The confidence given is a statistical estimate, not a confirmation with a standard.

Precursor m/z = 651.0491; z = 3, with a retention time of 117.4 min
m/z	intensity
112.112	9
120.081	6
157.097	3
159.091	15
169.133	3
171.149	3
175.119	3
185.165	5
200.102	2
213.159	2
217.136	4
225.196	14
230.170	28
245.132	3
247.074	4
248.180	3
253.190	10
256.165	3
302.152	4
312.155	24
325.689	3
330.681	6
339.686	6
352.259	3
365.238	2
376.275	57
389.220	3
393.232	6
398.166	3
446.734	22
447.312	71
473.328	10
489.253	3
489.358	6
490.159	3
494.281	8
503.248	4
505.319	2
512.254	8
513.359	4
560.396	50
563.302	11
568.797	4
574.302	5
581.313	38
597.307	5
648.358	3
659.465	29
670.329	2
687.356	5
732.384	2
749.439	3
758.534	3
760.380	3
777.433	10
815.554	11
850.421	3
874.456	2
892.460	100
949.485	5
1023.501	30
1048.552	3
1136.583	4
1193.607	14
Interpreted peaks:
mz,ion
376.275,y(1)
447.312,y(2)
560.396,y(3)
659.465,y(4)
758.534,y(5)
815.554,y(6)
393.232,b(1)
494.281,b(2)
581.313,b(3)
777.433,b(5)
892.460,b(6)
1023.501,b(7)
1136.583,b(8)
1193.607,b(9)
563.302,b(3)-H2O
874.456,b(6)-H2O
365.238,a(1)
749.439,a(5)
157.097,internal-GV
185.165,internal-VL-CO
213.159,internal-VL
217.136,internal-ML-CO
245.132,internal-ML
247.074,internal-DM
256.165,internal-GVV
302.152,internal-MLG
312.155,internal-PVD
230.170,tag ion
Candidates:
1. [+229.1629]-YTSPVDMLGVVLAK[+229.1629], 99%
Formula: C84[13C]8H153N17[15N]2O24S
Calculated mass: 1950.1266 Da
Precursor error: -0.6 ppm
Protein match: Nebulin (NEB, F6U1P4)
Stretches of unproven order: P4-V5

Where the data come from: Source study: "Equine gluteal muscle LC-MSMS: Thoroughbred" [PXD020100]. The sample derives from Equus caballus. Sample details: strain: Thoroughbred; material: gluteus medius muscle; mixed groups: 5 RER-susceptible and 5 control horses in one TMT11 multiplex. The enzyme used for digestion was trypsin. Data acquired on Q Exactive HF.